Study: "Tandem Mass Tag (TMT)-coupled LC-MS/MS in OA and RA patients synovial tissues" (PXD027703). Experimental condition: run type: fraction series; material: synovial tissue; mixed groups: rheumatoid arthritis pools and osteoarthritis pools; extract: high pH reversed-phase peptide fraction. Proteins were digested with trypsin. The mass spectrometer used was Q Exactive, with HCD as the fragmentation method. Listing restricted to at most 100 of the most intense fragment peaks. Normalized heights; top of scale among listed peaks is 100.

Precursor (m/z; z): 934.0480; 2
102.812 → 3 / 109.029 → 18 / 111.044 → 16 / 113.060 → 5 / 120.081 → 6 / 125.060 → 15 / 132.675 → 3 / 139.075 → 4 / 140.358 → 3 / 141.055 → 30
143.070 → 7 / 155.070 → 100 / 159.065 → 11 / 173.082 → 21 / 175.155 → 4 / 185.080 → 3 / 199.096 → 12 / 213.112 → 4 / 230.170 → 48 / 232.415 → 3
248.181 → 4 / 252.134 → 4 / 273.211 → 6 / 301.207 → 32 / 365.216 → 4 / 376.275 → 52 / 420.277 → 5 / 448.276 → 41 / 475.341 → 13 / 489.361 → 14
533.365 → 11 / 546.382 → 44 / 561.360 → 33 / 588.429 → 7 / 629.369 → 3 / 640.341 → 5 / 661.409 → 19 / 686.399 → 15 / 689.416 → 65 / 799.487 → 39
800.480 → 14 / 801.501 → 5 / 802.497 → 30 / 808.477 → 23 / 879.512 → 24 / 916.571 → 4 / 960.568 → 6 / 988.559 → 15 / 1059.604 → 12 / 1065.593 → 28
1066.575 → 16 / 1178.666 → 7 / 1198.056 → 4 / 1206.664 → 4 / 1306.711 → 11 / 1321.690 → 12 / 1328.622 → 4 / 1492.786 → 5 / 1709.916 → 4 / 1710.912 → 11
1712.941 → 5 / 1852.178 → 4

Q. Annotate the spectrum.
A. immonium F 120.08 | cleaved tag 230.17 | a1 273.21 | b1 301.21 | y1 376.28 | a2 420.28 | b2 448.28 | y2 475.34 | a3 533.37 | y3 546.38 | b3 561.36 | y4 661.41 | b4 689.42 | b5 802.50 | y5 808.48 | y6 879.51 | b7 1059.60 | y7 1065.59 | y8 1178.67 | b8 1206.66 | y9 1306.71 | b9 1321.69

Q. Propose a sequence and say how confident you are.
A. (+229.16)-AFIQLWAFDAVK(+229.16)
Assignment confidence: 99%

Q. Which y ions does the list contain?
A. y1, y2, y3, y4, y5, y6, y7, y8 and y9.

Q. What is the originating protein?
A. Protein AMBP (AMBP, P02760), residues 298 to 309.